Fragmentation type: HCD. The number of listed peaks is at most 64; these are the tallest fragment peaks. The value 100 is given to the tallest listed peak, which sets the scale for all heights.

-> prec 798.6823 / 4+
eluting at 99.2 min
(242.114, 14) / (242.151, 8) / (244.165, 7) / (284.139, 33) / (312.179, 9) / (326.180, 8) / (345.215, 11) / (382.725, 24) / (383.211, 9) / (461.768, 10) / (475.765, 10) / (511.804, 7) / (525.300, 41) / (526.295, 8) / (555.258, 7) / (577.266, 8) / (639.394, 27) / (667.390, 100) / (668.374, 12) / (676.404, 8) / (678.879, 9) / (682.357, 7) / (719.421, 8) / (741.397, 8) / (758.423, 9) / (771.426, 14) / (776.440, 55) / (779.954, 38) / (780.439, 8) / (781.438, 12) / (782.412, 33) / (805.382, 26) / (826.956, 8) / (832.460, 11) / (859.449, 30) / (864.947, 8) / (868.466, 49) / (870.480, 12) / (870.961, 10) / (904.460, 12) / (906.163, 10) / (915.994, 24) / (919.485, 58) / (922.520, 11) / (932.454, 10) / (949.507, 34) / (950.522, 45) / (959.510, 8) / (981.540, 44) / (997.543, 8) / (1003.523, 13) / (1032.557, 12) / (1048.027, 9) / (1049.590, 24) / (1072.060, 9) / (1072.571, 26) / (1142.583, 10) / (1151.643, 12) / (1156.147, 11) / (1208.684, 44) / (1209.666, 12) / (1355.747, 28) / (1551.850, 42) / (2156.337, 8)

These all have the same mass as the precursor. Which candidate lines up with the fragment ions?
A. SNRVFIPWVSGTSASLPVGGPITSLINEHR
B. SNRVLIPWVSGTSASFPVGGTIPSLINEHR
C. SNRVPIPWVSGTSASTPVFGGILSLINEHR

Choice C, SNRVPIPWVSGTSASTPVFGGILSLINEHR. Matched b and y ions stand at 6 for A, 6 for B and 21 for C.

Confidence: 99%
Fragment ions:
| m/z | ion |
|---|---|
| 667.390 | b6 |
| 776.440 | y14²⁺ |
| 868.466 | y7 |
| 950.522 | b8 |
| 1208.684 | y11 |
| 981.540 | y8 |
| 1551.850 | y14 |
| 525.300 | b9²⁺ |
| 949.507 | y18²⁺ |
| 284.139 | int(PW) |
| 1355.747 | y12 |
| 639.394 | a6 |
| 1049.590 | b9 |
| 382.725 | b7²⁺ |
| 870.480 | y16²⁺ |
| 1151.643 | y10 |
| 781.438 | y6 |
| 1032.557 | b9-NH3 |
| 475.765 | b8²⁺ |
| 1072.060 | y21²⁺ |
| 383.211 | int(PWV) |
| 312.179 | y2 |
| 997.543 | y28³⁺ |
| 826.956 | y15²⁺ |
| 555.258 | y4 |
| 682.357 | b13-H2O²⁺ |